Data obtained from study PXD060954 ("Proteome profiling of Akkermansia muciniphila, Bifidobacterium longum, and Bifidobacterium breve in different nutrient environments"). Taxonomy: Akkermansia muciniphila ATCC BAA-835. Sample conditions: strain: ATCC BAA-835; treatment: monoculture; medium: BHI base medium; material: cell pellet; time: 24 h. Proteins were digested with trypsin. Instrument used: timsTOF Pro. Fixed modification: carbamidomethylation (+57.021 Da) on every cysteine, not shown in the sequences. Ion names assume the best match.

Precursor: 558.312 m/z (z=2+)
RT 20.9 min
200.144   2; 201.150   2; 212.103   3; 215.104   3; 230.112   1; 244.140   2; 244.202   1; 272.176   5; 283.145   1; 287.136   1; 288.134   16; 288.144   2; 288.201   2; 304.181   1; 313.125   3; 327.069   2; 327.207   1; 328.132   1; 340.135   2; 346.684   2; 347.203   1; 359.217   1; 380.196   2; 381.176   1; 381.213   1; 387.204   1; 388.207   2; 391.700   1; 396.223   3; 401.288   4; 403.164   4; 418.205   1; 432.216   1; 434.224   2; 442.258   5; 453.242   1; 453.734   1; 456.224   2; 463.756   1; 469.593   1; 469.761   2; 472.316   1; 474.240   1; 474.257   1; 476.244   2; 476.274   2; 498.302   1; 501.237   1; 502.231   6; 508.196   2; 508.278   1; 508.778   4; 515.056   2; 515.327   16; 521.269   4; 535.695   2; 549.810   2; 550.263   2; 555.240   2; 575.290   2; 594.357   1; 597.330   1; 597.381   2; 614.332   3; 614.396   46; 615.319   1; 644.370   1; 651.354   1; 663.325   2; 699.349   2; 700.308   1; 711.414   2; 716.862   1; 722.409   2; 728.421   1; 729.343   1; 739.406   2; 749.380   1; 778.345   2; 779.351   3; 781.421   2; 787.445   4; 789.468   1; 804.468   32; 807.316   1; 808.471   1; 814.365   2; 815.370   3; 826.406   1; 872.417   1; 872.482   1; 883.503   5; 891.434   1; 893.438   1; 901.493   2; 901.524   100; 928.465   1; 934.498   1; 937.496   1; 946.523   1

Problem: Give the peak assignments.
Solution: 215.104 is b2+, 288.134 is int(PW[Trp->Kynurenin]), 288.201 is y2+, 387.204 is int(PW[Trp->Kynurenin]V), 401.288 is y3+, 498.302 is y4-NH3+, 502.231 is b4+, 508.778 is y8++, 515.327 is y4+, 614.332 is int(PW[Trp->Kynurenin]VNL), 614.396 is y5+, 787.445 is y6-NH3+, 804.468 is y6+, 901.524 is y7+

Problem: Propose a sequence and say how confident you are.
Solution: VDPW[Trp->Kynurenin]VNLLR - 0.90

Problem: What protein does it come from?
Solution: Methylmalonyl-CoA mutase (Amuc_1984, B2UNS9), residues 325 to 333.

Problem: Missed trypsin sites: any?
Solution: None.

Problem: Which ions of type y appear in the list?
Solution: y2, y3, y4, y5, y6, y7 and y8.

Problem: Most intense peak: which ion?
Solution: That's y7+ at m/z 901.524, in other words the last 7 residues (PWVNLLR), charge 1+.